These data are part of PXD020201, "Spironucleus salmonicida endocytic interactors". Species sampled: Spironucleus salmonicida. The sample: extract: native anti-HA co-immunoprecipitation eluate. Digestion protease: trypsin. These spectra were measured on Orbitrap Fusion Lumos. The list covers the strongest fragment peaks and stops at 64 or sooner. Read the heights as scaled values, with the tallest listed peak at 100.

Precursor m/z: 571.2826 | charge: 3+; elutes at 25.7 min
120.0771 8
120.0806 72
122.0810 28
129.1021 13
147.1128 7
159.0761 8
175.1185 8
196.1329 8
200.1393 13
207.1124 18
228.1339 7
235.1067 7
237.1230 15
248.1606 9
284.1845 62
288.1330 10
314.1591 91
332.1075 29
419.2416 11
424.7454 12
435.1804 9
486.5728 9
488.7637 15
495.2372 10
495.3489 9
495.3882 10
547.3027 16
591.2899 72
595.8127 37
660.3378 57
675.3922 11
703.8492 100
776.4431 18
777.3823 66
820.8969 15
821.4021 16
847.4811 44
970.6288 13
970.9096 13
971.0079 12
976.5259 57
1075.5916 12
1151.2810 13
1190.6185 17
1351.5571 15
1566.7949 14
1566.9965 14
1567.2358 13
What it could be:
- ASFSEDVEATKQLMR	confident, 99%
PTMs: none; Theoretical neutral mass: 1710.8247 Da; Precursor mass error: +0.8 ppm; Share of listed intensity explained: 56%; Bonds covered: 13 of 14; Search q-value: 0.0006; Protein's organism: Spironucleus salmonicida; Precursor neutral mass: 1710.826 Da
Fragment ions: imm(F) 120.0806, b2 159.0761, y1 175.1185, int. SF-CO 207.1124, int. SF 235.1067, b3-H2O 288.1330, int. SED 332.1075, y3 419.2416, y8²⁺ 488.7637, y4 547.3027, y10²⁺ 595.8127, y11²⁺ 660.3378, y5 675.3922, b13²⁺ 703.8492, y6 776.4431, y13²⁺ 777.3823, y14²⁺ 820.8969, y14²⁺ 13C 821.4021, y7 847.4811, y8 976.5259, y9 1075.5916, y10 1190.6185